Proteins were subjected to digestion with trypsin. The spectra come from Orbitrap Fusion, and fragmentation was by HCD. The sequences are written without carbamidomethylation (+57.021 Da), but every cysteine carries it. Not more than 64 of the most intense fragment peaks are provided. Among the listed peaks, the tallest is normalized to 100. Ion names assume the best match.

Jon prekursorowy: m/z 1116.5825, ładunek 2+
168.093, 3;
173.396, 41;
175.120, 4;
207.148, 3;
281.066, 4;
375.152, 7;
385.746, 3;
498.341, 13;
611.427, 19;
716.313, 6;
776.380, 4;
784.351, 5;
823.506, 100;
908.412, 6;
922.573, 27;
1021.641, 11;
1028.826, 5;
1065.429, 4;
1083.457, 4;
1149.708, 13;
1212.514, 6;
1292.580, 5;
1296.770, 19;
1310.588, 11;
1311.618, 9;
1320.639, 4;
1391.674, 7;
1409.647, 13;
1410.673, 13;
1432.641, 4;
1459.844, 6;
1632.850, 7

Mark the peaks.
175.120 is y1 +R, 498.341 is y4 +PIL, 611.427 is y5 +L, 823.506 is y7 +PD, 922.573 is y8 +V, 1021.641 is y9 +V, 1149.708 is y10 +Q, 1296.770 is y11 +F, 1459.844 is y12 +Y, 716.313 is b7, 1083.457 is b10 +GYF, 1310.588 is b12 +QV, 1409.647 is b13 +V, 1292.580 is b12-H2O

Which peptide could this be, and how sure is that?
LLGDDSN(deam)GYFQVVPDLPILR (confidence 85%)

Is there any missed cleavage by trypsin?
Zero missed sites.